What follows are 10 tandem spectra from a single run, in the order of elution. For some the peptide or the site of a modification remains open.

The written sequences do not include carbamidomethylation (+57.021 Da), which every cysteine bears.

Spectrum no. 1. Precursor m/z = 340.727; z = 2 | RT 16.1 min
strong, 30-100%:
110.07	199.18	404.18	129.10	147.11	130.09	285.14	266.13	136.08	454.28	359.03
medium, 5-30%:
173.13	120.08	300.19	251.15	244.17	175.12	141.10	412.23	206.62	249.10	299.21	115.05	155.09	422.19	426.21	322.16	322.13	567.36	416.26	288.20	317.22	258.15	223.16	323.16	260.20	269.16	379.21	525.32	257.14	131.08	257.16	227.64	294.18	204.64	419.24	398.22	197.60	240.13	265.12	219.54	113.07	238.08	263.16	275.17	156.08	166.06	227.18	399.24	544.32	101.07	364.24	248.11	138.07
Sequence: no reliable match
Neutral mass: 679.439 Da

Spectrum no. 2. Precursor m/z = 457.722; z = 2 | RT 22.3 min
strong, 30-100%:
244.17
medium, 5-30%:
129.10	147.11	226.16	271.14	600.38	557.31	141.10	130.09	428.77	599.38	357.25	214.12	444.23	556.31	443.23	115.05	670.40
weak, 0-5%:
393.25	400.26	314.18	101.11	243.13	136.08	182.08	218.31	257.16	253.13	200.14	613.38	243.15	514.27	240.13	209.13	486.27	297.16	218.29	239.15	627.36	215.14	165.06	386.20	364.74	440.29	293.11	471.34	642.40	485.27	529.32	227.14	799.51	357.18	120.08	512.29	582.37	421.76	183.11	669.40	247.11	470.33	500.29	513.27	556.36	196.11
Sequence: not identified
Neutral mass: 913.429 Da

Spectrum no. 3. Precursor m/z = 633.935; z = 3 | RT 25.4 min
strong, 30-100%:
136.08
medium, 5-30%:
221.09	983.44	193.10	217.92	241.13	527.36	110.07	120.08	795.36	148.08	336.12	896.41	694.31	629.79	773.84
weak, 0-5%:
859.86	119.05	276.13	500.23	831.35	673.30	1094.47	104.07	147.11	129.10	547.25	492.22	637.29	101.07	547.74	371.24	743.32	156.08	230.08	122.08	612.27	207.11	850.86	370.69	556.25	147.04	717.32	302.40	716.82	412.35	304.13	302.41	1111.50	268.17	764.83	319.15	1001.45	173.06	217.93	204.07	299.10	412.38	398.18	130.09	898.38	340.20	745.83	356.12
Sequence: unidentified
Neutral mass: 1898.783 Da

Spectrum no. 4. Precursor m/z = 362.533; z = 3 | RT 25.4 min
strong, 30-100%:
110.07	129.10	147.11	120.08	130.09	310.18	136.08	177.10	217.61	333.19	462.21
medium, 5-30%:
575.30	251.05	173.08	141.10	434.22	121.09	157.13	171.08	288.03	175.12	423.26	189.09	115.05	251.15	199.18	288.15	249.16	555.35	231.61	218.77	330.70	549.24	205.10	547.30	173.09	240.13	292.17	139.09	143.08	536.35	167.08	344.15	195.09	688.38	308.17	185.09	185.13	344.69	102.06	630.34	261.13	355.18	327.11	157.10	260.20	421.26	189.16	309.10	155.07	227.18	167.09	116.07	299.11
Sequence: unassigned
Neutral mass: 1084.577 Da

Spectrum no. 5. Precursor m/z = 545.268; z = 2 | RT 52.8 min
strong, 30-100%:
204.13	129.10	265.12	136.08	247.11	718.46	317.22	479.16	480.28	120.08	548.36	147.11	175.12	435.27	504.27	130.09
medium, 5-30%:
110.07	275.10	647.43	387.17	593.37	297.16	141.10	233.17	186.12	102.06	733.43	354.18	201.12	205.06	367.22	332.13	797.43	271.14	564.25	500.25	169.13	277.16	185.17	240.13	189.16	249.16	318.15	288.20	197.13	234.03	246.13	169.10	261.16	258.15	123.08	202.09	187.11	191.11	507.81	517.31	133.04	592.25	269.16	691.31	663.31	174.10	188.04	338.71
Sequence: EYGM(+15.99)IYLGK 0.98
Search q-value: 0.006 | Neutral mass: 1088.521 Da
Annotation:
102.06: a(1)
129.10: y(1)-H2O
130.09: y(1)-NH3
136.08: Imm-Y
147.11: y(1)
186.12: y(2)-H2O
187.11: y(2)-NH3
204.13: y(2)
265.12: a(2)
275.10: b(2)-H2O
317.22: y(3)
318.15: internal GM(+15.99)I
332.13: b(3)-H2O
479.16: b(4)-H2O
480.28: y(4)
592.25: b(5)-H2O
593.37: y(5)
733.43: y(7)-CH4SO
797.43: y(7)

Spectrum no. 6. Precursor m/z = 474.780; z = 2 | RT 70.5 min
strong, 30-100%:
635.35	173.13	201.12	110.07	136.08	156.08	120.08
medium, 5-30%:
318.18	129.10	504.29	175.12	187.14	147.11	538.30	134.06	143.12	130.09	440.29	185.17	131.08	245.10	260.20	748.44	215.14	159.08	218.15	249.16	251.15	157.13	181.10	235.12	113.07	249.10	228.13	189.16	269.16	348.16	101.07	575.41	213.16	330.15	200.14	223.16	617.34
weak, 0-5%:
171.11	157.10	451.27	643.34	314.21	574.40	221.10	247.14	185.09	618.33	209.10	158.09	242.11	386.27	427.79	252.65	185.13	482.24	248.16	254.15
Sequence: SLIPSYIR 0.80
Neutral mass: 947.545 Da
Annotation:
136.08: Imm-Y
157.10: internal PS-CO
158.09: y(1)-NH3
173.13: a(2)
175.12: y(1)
185.09: internal PS
201.12: b(2)
314.21: b(3)
318.18: y(5)^2
330.15: internal PSY-H2O
348.16: internal PSY
451.27: y(3)
538.30: y(4)
617.34: y(5)-H2O
618.33: y(5)-NH3
635.35: y(5)
748.44: y(6)

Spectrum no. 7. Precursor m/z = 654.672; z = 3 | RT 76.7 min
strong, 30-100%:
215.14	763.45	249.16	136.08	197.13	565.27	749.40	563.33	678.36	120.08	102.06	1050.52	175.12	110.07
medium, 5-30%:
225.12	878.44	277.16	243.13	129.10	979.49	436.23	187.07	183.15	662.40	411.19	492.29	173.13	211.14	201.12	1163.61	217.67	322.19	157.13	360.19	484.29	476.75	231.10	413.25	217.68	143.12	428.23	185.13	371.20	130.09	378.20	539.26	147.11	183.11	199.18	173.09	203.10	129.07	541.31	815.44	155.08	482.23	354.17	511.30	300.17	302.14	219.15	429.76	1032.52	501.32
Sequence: not identified
Neutral mass: 1960.994 Da

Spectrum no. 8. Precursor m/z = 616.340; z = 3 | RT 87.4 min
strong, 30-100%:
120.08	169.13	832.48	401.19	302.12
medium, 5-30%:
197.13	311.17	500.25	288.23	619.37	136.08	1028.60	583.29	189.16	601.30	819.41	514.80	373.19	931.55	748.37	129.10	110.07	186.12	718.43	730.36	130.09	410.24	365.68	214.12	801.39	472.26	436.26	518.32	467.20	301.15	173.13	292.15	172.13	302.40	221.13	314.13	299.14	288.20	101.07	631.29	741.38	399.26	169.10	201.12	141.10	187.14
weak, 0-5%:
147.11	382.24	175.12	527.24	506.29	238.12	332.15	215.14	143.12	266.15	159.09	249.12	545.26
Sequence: unidentified
Neutral mass: 1845.998 Da

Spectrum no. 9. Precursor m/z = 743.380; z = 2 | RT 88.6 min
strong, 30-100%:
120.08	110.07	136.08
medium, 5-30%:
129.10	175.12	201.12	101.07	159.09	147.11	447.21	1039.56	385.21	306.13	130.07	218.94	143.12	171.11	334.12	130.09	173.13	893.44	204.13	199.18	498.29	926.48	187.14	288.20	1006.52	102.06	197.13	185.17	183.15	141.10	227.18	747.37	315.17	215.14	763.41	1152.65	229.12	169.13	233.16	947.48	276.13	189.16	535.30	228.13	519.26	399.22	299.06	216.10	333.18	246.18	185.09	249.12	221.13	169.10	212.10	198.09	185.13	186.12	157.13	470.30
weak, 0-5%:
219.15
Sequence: M(+15.99)WILYAQFEIR 0.80
Neutral mass: 1484.745 Da
Annotation:
101.07: Imm-Q
102.06: Imm-E
120.08: Imm-F
136.08: Imm-Y
159.09: Imm-W
175.12: y(1)
288.20: y(2)
306.13: a(2)
334.12: b(2)
447.21: b(3)
763.41: y(6)
926.48: y(7)
1039.56: y(8)
1152.65: y(9)

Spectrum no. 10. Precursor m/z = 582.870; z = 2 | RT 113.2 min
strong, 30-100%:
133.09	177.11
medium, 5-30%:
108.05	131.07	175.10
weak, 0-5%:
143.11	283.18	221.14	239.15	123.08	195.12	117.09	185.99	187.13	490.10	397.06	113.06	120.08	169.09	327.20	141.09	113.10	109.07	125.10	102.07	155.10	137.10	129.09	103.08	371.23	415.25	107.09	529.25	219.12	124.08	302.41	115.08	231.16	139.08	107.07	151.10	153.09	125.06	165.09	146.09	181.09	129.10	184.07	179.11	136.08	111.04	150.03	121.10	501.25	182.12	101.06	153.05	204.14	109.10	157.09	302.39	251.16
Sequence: none found
Neutral mass: 1163.725 Da

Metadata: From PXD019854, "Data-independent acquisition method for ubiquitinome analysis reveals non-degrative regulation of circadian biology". Sample origin: Homo sapiens. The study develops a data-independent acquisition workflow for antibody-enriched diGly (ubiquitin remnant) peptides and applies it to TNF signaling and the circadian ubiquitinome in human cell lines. The sample: strain: U2OS; material: cells; treatment: MG132 (proteasome inhibitor); dose: 10 µM; time: 4 h; medium: DMEM with 10% fetal bovine serum; extract: diGly (K-ε-GG) antibody enrichment; fraction: pool P1. Proteins were cut into peptides with trypsin. These are HCD spectra acquired on Q Exactive.